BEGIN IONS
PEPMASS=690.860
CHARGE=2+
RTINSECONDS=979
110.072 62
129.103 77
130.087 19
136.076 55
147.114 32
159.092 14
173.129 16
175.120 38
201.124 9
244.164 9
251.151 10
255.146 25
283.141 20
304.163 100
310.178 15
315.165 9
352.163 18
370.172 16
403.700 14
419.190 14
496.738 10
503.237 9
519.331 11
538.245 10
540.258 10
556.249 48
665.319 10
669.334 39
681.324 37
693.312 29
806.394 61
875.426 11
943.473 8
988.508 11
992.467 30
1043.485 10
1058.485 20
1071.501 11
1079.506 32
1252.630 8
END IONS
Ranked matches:
  KGGLSTGDVGAQYK (0.90)
Theoretical neutral mass: 1379.7045 Da
Share of listed intensity explained: 22%
Bond coverage: 4 of 13
Neutral mass: 1379.705 Da
Order not shown by the fragments: G2-A11
Marked peaks:
| m/z | ion |
|---|---|
| 129.103 | y1-H2O |
| 136.076 | Imm-Y |
| 147.114 | y1 |
| 130.087 | y1-NH3 |
| 310.178 | y2 |
| 943.473 | b11 |
| 1252.630 | y13 |

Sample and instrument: Peptides were produced with trypsin as the protease. The fragments were produced by HCD.